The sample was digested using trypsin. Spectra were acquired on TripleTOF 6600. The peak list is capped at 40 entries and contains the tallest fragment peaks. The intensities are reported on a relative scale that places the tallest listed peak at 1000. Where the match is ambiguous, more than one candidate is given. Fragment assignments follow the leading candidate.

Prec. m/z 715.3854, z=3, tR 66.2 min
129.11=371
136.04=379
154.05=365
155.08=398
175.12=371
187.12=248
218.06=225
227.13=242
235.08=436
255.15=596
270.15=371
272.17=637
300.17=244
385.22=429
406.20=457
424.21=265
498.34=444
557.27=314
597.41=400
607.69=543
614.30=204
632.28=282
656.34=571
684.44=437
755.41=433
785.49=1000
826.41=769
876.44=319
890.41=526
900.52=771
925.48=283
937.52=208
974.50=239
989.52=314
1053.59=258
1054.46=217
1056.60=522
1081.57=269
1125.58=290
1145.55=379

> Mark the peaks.
  785.49 y7
  900.52 y8
  826.41 b8-CH4SO
  272.17 y2
  255.15 y2-NH3
  890.41 b8
  1056.60 y10
  498.34 y4
  684.44 y6
  235.08 b2
  597.41 y5
  1145.55 b11
  175.12 y1
  270.15 b3-CH4SO
  925.48 b9-CH4SO
  1081.57 b11-CH4SO
  614.30 b12-NH3++

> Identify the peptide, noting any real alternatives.
  SM[Oxidation]VTSRPDVVGVDTSVILPR | very high, 99%